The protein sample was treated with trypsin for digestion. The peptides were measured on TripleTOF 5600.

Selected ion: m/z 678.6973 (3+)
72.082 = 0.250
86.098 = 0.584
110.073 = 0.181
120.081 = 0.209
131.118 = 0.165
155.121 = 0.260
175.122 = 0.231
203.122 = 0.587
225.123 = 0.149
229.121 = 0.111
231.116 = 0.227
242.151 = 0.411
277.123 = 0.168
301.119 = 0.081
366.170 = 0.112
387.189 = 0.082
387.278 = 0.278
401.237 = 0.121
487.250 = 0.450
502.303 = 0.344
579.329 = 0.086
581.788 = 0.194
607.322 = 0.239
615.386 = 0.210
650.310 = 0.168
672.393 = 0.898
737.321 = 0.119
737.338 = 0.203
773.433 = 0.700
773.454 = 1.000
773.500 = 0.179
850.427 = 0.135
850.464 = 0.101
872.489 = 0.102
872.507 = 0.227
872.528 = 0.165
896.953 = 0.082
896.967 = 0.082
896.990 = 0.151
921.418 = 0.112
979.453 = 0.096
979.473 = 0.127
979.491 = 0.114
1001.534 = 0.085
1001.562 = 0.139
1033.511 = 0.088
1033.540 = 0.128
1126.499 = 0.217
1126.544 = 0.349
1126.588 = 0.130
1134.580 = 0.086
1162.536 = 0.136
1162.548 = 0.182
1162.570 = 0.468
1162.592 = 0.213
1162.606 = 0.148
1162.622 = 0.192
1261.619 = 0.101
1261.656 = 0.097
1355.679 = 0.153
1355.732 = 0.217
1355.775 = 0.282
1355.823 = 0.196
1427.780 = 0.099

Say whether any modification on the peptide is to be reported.
Modifications to report: none.

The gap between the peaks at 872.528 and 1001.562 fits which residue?
For a gap of 129.034, the match is glutamate (E), with residue mass 129.043.

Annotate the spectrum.
175.122 → y1 +R
387.278 → y3 +LV
502.303 → y4 +D
615.386 → y5 +I
672.393 → y6 +G
773.454 → y7 +T
872.528 → y8 +V
1001.562 → y9 +E
1427.780 → y13
896.967 → y16(2+) +VEH
242.151 → b2 +LQ
607.322 → b5 +VEH
1033.540 → b9
1162.570 → b10 +E
581.788 → b10(2+)
1261.656 → b11 +V
225.123 → b2-17
579.329 → a5
1134.580 → a10
229.121 → int(VE)
387.189 → int(EVTG)
72.082 → imm. V
86.098 → imm. L/I
110.073 → imm. H

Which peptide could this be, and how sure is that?
LQVEHPVTEEVTGIDLVR
Confidence: very strong, 99%
Not ruled out: n/a

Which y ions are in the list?
y1, y3, y4, y5, y6, y7, y8, y9, y13 and y16.

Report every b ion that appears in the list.
b2, b5, b9, b10 and b11.